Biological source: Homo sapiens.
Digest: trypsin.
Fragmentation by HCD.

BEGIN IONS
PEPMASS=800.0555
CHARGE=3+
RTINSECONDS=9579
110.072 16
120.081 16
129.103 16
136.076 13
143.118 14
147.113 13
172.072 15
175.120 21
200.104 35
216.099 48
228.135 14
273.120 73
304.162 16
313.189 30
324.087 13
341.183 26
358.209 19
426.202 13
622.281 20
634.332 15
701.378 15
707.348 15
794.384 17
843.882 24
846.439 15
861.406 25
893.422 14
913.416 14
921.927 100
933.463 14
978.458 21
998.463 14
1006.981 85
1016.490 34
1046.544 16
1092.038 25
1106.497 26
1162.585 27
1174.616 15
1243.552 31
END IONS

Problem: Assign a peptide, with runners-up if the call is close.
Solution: TNGLGIGVNESIHNMGNGLSEER - 99%

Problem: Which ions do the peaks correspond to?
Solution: y(17)++ at 921.93, y(19)++ at 1006.98, b(3) at 273.12, b(2) at 216.10, y(11) at 1243.55, y(10) at 1106.50, y(21)++ at 1092.04, y(8) at 861.41, y(15)++ at 843.88, y(1) at 175.12, y(11)++ at 622.28, precursor-NH3+++ at 794.38, y(2) at 304.16, immonium H at 110.07, int NG at 172.07, y(17)-NH3++ at 913.42, int GLG at 228.14, y(16)++ at 893.42, y(19)-NH3++ at 998.46, b(5)-NH3 at 426.20

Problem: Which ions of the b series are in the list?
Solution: b2 and b3.